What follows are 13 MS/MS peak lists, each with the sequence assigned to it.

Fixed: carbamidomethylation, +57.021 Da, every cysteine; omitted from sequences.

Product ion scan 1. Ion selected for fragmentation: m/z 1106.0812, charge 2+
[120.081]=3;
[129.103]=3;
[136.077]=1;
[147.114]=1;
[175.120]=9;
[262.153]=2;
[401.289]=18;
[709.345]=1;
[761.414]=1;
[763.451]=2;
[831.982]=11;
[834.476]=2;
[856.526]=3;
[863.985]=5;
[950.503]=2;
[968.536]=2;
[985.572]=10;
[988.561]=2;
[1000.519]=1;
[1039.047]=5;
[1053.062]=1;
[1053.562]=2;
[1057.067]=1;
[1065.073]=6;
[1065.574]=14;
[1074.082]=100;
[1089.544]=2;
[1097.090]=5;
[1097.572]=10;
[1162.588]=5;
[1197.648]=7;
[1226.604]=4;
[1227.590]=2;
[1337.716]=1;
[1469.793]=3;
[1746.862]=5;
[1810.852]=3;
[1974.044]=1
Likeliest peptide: NPSADM(ox)LLRPDELNLDLIR
Chance of being right: 90%
Peaks accounted for: y1 at 175.12; y3 at 401.29; y14-CH4SO^2+ at 831.98; y7 at 856.53; y14^2+ at 863.99; b9-CH4SO at 950.50; y8-NH3 at 968.54; y8 at 985.57; y17^2+ at 1000.52; parent-CH4SO^2+ at 1074.08; parent-H2O^2+ at 1097.09; parent-NH3^2+ at 1097.57; b11-CH4SO at 1162.59; y10 at 1197.65; b11 at 1226.60; b16-CH4SO at 1746.86; b16 at 1810.85

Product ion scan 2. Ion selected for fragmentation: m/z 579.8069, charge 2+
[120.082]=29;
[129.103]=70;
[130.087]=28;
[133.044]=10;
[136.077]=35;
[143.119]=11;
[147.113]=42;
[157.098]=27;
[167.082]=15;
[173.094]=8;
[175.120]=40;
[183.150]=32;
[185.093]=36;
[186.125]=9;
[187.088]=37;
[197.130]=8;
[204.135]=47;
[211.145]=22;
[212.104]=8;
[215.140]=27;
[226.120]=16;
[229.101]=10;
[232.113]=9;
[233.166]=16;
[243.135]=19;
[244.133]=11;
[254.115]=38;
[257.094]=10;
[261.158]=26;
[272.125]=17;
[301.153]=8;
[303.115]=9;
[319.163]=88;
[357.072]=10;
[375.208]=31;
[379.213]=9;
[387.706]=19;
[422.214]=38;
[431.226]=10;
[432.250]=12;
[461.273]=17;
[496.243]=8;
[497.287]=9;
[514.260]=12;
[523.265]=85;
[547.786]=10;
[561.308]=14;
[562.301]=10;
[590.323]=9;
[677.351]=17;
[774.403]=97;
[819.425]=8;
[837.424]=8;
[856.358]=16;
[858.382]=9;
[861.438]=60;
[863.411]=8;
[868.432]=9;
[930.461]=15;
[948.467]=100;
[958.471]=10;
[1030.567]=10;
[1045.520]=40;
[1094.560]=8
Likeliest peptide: IPSSPSESLNK
Chance of being right: 99%
Peaks accounted for: y1-H2O at 129.10; y1-NH3 at 130.09; y1 at 147.11; int PS-CO at 157.10; int PS-H2O at 167.08; a2 at 183.15; int PS at 185.09; b2 at 211.15; y2-NH3 at 244.13; int PSS-H2O at 254.12; y2 at 261.16; int PSS at 272.13; y7^2+ at 387.71; y8-H2O^2+ at 422.21; y8^2+ at 431.23; y4 at 461.27; y10-H2O^2+ at 514.26; y10^2+ at 523.27; y5 at 590.32; y6 at 677.35; y7 at 774.40; y8 at 861.44; y9-H2O at 930.46; y9 at 948.47; y10 at 1045.52

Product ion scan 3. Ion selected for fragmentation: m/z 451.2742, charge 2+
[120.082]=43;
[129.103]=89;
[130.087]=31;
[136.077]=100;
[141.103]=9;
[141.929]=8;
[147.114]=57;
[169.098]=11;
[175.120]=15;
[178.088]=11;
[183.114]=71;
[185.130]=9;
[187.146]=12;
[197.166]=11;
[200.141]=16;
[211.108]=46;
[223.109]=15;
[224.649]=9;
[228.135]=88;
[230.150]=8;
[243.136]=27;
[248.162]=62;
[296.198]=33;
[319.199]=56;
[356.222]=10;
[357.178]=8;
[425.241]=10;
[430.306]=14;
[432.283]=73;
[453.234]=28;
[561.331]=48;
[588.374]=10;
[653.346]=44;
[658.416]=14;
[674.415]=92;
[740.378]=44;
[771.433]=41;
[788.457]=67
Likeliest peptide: LNLELATK
Chance of being right: 99%
Peaks accounted for: y1-H2O at 129.10; y1-NH3 at 130.09; y1 at 147.11; int LA at 185.13; a2 at 200.14; b2-NH3 at 211.11; b2 at 228.14; y2-H2O at 230.15; int LE at 243.14; y2 at 248.16; y3 at 319.20; int LEL at 356.22; int NLE at 357.18; y4 at 432.28; b4-NH3 at 453.23; y5 at 561.33; y6 at 674.42; y7-NH3 at 771.43; y7 at 788.46

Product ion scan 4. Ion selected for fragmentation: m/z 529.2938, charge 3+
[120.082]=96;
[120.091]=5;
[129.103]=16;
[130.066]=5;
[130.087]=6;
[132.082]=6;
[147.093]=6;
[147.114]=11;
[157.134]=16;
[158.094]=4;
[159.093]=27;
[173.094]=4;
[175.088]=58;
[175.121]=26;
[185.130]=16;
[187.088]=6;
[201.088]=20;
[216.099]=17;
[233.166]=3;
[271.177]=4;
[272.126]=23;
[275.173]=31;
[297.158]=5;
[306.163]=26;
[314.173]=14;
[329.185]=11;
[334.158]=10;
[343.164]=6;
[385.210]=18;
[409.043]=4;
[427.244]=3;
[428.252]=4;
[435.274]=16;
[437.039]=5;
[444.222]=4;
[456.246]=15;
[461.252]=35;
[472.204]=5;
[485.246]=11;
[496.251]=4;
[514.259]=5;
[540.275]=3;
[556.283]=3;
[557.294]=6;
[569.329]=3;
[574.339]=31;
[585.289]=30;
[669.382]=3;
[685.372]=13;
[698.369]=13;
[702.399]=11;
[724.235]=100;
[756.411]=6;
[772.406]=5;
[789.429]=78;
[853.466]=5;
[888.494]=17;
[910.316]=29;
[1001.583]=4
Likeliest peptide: LAEAAELVSQLWGAK
Chance of being right: 99%
Peaks accounted for: y1-H2O at 129.10; y1-NH3 at 130.09; y1 at 147.11; a2 at 157.13; Imm-W at 159.09; int AE-CO at 173.09; b2 at 185.13; int AE at 201.09; int SQ at 216.10; int AEA at 272.13; y3 at 275.17; b3 at 314.17; int SQL at 329.19; int AEAA at 343.16; b4 at 385.21; a5 at 428.25; y4-NH3 at 444.22; b5 at 456.25; y4 at 461.25; y10-NH3^2+ at 557.29; y5 at 574.34; b6 at 585.29; y6-NH3 at 685.37; b7 at 698.37; y6 at 702.40; y7-NH3 at 772.41; y7 at 789.43; y8 at 888.49; y9 at 1001.58

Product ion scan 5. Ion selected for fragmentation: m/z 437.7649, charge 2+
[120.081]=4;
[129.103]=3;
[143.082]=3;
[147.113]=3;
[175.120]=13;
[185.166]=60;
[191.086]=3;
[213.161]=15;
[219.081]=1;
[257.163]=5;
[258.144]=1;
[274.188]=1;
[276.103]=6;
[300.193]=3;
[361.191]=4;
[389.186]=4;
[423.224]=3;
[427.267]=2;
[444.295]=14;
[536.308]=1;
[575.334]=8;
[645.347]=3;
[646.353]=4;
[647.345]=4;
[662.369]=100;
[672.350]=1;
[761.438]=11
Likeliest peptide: LVSMGLVR
Chance of being right: 99%
Peaks accounted for: y1 at 175.12; a2 at 185.17; int SM-CO at 191.09; b2 at 213.16; int SM at 219.08; y2-NH3 at 257.16; y2 at 274.19; int SMG at 276.10; b3 at 300.19; int SMGL at 389.19; y4-NH3 at 427.27; y4 at 444.30; y5 at 575.33; y6-NH3 at 645.35; y6 at 662.37; y7 at 761.44

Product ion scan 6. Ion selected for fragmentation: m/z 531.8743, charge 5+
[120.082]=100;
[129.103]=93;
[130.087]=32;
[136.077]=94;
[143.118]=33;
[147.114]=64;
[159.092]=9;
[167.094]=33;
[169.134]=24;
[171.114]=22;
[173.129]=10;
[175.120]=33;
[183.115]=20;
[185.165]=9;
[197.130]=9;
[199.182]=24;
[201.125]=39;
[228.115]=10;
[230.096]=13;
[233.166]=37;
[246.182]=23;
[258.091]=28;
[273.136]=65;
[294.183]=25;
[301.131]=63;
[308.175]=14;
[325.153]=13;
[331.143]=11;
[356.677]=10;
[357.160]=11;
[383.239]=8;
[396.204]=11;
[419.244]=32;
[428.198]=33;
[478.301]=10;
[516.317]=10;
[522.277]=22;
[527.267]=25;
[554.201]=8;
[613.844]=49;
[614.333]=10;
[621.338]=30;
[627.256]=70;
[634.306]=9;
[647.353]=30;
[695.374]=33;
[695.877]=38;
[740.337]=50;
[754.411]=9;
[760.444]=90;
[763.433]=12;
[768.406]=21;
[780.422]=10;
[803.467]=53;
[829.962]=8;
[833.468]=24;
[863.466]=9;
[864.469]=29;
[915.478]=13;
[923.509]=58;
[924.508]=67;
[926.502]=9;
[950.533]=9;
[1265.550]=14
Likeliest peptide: TAHEMGIPCVAVYSTIDKDALHVK
Chance of being right: 90%
Peaks accounted for: y1-H2O at 129.10; y1-NH3 at 130.09; Imm-Y at 136.08; y1 at 147.11; y2 at 246.18; int CVA at 331.14; int PCV at 357.16; y3 at 383.24; int GIPC at 428.20; int PCVAV at 527.27; y11^2+ at 613.84; b6 at 627.26; y12^2+ at 695.37; y12^2+ isotope at 695.88; b7 at 740.34; y14^2+ at 780.42; y15^2+ at 829.96

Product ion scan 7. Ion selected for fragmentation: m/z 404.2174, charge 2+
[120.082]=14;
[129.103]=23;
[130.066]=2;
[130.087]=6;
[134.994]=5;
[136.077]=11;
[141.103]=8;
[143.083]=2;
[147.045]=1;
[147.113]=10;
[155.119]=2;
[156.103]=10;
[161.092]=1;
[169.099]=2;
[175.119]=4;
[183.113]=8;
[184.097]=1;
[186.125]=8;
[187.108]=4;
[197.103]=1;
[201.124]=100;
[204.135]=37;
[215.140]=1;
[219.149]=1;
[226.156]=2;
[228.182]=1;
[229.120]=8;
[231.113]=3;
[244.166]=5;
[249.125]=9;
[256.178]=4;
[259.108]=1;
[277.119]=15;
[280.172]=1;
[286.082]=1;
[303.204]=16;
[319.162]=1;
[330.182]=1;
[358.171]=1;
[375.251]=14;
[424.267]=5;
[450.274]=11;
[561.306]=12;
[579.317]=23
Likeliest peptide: DIEFVGK
Chance of being right: 99%
Peaks accounted for: Imm-F at 120.08; y1-H2O at 129.10; y1-NH3 at 130.09; y1 at 147.11; y2-H2O at 186.13; y2-NH3 at 187.11; a2 at 201.12; y2 at 204.14; b2 at 229.12; int EF-CO at 249.13; int EF-H2O at 259.11; int EF at 277.12; y3 at 303.20; y4 at 450.27; y5-H2O at 561.31; y5 at 579.32

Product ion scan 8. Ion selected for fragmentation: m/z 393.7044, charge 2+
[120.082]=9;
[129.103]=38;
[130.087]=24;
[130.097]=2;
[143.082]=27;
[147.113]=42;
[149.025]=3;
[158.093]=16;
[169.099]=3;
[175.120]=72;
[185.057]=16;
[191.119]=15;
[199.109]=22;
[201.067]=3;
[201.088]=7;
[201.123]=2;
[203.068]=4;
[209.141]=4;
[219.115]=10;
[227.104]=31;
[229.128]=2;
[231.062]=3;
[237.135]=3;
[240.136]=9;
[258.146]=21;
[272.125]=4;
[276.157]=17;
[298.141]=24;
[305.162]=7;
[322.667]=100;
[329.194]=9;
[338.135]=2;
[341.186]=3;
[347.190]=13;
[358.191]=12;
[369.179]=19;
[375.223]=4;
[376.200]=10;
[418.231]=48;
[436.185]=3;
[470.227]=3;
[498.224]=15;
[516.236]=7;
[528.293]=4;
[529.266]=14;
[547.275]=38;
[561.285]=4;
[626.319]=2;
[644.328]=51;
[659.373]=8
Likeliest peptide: AAPEAAEK
Chance of being right: 99%
Peaks accounted for: y1-H2O at 129.10; y1-NH3 at 130.09; b2 at 143.08; y1 at 147.11; int AP at 169.10; int PE-CO at 199.11; int EA at 201.09; int PE at 227.10; b3 at 240.14; y2-H2O at 258.15; int EAA at 272.13; y2 at 276.16; int APE at 298.14; y6^2+ at 322.67; a4 at 341.19; y3 at 347.19; b4 at 369.18; y4 at 418.23; int PEAAE at 498.22; y5-H2O at 529.27; y5 at 547.28; y6-H2O at 626.32; y6 at 644.33

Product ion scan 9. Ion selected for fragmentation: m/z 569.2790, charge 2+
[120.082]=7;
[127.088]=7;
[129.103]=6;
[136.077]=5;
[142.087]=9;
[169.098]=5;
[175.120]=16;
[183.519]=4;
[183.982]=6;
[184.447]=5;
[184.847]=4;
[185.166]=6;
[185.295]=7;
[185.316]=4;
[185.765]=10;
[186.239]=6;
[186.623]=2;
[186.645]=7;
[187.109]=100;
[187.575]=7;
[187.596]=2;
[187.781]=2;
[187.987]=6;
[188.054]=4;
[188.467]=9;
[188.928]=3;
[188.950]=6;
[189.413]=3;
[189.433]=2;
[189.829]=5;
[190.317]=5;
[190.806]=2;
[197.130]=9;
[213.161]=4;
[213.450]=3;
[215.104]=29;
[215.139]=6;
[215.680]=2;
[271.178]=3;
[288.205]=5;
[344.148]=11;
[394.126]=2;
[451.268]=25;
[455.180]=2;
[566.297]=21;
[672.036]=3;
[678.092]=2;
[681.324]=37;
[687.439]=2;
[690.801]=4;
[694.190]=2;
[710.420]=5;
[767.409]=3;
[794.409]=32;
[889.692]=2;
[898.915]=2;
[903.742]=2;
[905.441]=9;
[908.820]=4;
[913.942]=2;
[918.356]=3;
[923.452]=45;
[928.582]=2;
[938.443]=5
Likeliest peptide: DVEIDDYLR
Chance of being right: 99%
Peaks accounted for: Imm-Y at 136.08; y1 at 175.12; a2 at 187.11; b2 at 215.10; y2-NH3 at 271.18; y2 at 288.21; b3 at 344.15; int DDY at 394.13; y3 at 451.27; y4 at 566.30; y5 at 681.32; y6 at 794.41; y7-H2O at 905.44; y7 at 923.45

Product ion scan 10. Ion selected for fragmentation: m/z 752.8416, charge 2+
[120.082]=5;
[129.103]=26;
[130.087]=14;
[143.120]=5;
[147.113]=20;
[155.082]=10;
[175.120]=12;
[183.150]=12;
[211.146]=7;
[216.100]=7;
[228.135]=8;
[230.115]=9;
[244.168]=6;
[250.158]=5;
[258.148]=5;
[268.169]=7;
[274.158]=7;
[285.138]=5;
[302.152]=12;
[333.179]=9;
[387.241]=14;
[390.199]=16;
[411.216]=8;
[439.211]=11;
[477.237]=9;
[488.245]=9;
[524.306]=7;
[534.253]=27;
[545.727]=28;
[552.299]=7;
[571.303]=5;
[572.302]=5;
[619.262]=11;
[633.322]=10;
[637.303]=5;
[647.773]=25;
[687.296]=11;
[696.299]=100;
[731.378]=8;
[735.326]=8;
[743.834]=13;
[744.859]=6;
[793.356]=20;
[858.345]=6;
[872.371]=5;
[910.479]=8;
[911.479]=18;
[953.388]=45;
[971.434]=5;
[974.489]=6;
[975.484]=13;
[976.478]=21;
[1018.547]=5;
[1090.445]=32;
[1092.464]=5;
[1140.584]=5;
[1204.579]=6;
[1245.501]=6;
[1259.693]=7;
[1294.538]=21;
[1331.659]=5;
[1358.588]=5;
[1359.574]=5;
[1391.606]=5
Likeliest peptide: LPGFHCCVGSGGEK
Chance of being right: 99%
Peaks accounted for: Imm-F at 120.08; y1-H2O at 129.10; y1-NH3 at 130.09; y1 at 147.11; int PG at 155.08; a2 at 183.15; b2 at 211.15; b3-H2O at 250.16; y2-H2O at 258.15; b3 at 268.17; int FH at 285.14; int PGF at 302.15; y3 at 333.18; y4 at 390.20; int PGFH at 439.21; y5 at 477.24; y6 at 534.25; y10^2+ at 545.73; b5 at 552.30; y11^2+ at 619.26; y7 at 633.32; y12^2+ at 647.77; y13-H2O^2+ at 687.30; y13^2+ at 696.30; parent-H2O^2+ at 743.83; y8 at 793.36; b7 at 872.37; y9 at 953.39; b8 at 971.43; y10 at 1090.45; y12 at 1294.54; b13 at 1358.59; y13 at 1391.61

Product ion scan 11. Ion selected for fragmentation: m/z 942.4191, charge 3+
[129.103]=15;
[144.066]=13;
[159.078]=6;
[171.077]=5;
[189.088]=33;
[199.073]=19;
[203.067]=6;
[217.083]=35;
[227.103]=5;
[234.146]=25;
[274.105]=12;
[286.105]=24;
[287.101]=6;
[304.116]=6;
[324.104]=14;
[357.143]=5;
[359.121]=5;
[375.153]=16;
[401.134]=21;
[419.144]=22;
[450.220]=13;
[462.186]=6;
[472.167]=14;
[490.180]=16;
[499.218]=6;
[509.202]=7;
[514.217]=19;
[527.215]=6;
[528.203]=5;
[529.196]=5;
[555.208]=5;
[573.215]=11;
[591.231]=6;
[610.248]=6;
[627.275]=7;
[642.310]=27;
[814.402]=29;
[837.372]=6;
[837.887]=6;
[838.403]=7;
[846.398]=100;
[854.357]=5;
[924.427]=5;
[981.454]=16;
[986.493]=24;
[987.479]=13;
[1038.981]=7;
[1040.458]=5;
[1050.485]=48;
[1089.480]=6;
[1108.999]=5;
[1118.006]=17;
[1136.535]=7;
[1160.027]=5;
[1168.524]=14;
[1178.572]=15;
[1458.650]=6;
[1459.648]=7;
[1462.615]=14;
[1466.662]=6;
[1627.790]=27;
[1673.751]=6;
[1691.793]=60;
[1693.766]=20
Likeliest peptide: DTSDATGTDNGVPESAEKPVQM(ox)ETDSK
Chance of being right: 99%
Peaks accounted for: y1-H2O at 129.10; int TG at 159.08; a2 at 189.09; b2-H2O at 199.07; int SD at 203.07; b2 at 217.08; int PE at 227.10; y2 at 234.15; int SDA at 274.11; b3-H2O at 286.11; int DNG at 287.10; b3 at 304.12; int TSDA at 375.15; b4-H2O at 401.13; b4 at 419.14; y4 at 450.22; a5 at 462.19; b5-H2O at 472.17; b5 at 490.18; int PESAE at 514.22; b6-H2O at 573.22; b6 at 591.23; int PESAEK at 642.31; y15-CH4SO^2+ at 814.40; y15-NH3^2+ at 837.89; y15^2+ at 846.40; y7 at 854.36; y17^2+ at 924.43; y18^2+ at 981.45; y19^2+ at 1038.98; y9 at 1050.49; y20^2+ at 1089.48; y21-H2O^2+ at 1109.00; y21^2+ at 1118.01; y22-CH4SO^2+ at 1136.54; y22-NH3^2+ at 1160.03; y22^2+ at 1168.52; y10 at 1178.57; y15-CH4SO at 1627.79; y15-H2O at 1673.75; y15 at 1691.79

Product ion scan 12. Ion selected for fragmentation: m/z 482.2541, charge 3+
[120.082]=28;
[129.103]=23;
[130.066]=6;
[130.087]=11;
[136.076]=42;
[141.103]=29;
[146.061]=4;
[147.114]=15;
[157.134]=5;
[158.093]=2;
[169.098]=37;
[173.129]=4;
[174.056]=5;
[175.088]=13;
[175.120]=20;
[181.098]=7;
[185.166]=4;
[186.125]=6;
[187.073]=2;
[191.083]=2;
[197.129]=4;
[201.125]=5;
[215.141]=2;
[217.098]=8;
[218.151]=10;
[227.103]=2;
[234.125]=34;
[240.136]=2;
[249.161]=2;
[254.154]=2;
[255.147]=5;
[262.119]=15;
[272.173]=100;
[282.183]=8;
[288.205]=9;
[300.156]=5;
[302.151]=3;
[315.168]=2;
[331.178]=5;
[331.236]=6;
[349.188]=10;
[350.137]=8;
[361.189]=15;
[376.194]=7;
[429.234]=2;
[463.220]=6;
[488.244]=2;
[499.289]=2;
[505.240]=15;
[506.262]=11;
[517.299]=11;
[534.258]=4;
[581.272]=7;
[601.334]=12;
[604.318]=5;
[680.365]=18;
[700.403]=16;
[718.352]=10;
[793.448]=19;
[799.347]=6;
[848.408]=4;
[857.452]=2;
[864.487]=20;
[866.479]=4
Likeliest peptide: LASINVENVESNR
Chance of being right: 90%
Peaks accounted for: a2 at 157.13; y1-NH3 at 158.09; y1 at 175.12; b3-H2O at 254.15; y3 at 376.19; b5 at 499.29; y4 at 505.24; y6 at 718.35

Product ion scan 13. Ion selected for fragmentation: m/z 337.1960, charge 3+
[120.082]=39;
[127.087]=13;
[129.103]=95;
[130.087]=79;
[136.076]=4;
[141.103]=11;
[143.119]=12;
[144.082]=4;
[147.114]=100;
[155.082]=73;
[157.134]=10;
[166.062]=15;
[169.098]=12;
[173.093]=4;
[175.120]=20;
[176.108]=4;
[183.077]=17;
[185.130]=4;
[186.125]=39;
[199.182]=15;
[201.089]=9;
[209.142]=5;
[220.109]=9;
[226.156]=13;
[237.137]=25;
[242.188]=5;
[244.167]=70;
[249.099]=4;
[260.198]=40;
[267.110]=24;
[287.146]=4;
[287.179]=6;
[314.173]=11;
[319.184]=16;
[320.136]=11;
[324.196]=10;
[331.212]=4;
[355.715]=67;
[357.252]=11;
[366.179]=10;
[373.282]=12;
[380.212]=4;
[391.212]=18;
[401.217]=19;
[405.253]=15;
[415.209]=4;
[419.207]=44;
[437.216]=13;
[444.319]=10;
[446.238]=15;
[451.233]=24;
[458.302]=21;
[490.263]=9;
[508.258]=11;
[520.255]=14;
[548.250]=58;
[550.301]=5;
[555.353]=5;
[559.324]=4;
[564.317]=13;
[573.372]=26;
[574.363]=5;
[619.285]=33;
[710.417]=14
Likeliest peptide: EAVHEALLK
Chance of being right: 99%
Peaks accounted for: y1-H2O at 129.10; y1-NH3 at 130.09; y1 at 147.11; int AL-CO at 157.13; a2 at 173.09; b2-H2O at 183.08; int AL at 185.13; b2 at 201.09; int VH-CO at 209.14; int VH at 237.14; y2-H2O at 242.19; int HE-H2O at 249.10; y2 at 260.20; int HE at 267.11; y5^2+ at 287.18; int EAL at 314.17; y6^2+ at 355.72; int VHE at 366.18; y3 at 373.28; y7^2+ at 405.25; b4-H2O at 419.21; b4 at 437.22; y4 at 444.32; int HEAL at 451.23; b5-H2O at 548.25; y5-H2O at 555.35; y5 at 573.37; b6-H2O at 619.29; y6 at 710.42

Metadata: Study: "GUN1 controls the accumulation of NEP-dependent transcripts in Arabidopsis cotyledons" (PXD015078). The sample was sourced from Arabidopsis thaliana. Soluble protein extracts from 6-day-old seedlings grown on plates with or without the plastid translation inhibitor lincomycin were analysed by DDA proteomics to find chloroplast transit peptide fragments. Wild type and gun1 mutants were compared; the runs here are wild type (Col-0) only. Peptides were generated by digestion with trypsin. The mass spectrometer used for acquisition was Q Exactive.